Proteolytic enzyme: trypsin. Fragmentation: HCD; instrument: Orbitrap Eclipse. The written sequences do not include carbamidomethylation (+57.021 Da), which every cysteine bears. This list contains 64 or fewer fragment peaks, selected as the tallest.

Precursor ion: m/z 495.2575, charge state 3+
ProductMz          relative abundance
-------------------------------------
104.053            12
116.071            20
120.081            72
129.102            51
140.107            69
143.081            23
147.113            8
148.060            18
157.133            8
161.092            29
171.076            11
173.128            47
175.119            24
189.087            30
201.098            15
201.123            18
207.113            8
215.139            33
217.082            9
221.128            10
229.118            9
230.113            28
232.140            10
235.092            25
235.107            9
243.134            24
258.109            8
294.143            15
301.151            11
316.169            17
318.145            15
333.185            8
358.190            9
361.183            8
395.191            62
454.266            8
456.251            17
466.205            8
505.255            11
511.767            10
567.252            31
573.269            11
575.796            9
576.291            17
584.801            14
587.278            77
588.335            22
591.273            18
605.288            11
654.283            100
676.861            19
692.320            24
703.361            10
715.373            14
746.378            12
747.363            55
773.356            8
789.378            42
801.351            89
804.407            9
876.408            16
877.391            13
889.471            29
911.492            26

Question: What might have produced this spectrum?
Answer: MK(prop)QEPVKPEEGR [90%]

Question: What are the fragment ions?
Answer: 175.119 = y1 | 232.140 = y2 | 361.183 = y3 | 587.278 = y5 | 294.143 = y5^2+ | 715.373 = y6 | 358.190 = y6^2+ | 911.492 = y8 | 456.251 = y8^2+ | 584.801 = y10^2+ | 676.861 = y11^2+ | 316.169 = b2 | 573.269 = b4 | 511.767 = y9-18^2+ | 575.796 = y10-18^2+ | 576.291 = y10-17^2+ | 454.266 = EPVK internal | 104.053 = imm M

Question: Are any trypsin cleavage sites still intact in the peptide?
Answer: No missed cleavages.

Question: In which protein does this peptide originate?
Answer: Transforming protein RhoA (RHOA, P61586, Homo sapiens), residues 134 to 145.

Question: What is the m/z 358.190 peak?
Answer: At m/z 358.190: y6^2+, corresponding to the last 6 residues (KPEEGR), charge 2+.